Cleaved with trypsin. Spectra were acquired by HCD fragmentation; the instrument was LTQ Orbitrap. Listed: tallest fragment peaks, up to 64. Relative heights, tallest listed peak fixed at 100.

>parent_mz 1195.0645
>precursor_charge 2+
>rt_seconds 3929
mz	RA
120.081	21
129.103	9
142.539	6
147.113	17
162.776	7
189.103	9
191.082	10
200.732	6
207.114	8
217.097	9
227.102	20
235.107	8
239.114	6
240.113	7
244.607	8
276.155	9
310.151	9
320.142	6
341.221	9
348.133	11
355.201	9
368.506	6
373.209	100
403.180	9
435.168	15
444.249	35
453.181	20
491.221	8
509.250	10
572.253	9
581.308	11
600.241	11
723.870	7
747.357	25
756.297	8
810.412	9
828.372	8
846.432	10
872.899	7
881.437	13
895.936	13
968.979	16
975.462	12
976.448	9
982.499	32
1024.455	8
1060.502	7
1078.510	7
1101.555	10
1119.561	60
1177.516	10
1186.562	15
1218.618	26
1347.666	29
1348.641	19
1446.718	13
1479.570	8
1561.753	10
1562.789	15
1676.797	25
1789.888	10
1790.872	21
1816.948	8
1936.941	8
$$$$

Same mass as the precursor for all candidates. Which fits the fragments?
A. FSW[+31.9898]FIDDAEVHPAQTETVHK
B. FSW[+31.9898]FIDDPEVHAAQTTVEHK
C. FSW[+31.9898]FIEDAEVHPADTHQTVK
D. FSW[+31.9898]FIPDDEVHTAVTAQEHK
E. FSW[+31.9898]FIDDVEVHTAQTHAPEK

Which one? E, FSW[+31.9898]FIDDVEVHTAQTHAPEK. Matches (b and y ions) = 12 for A, 12 for B, 8 for C, 8 for D and 22 for E.

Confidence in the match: fairly confident, 90%
Explained peaks: 147.113 y1 | 276.155 y2 | 373.209 y3 | 444.249 y4 | 581.308 y5 | 810.412 y7 | 881.437 y8 | 982.499 y9 | 1119.561 y10 | 1218.618 y11 | 1347.666 y12 | 1446.718 y13 | 723.870 y13^2 | 1561.753 y14 | 1676.797 y15 | 1789.888 y16 | 1936.941 y17 | 968.979 y17^2 | 235.107 b2 | 453.181 b3 | 600.241 b4 | 828.372 b6 | 129.103 y1-H2O | 355.201 y3-H2O | 1101.555 y10-H2O | 217.097 b2-H2O | 435.168 b3-H2O | 1024.455 b8-H2O | 207.114 a2 | 572.253 a4 | 1186.562 prec-NH3^2 | 227.102 int. PE | 239.114 int. HT | 310.151 int. HTA | 120.081 imm. F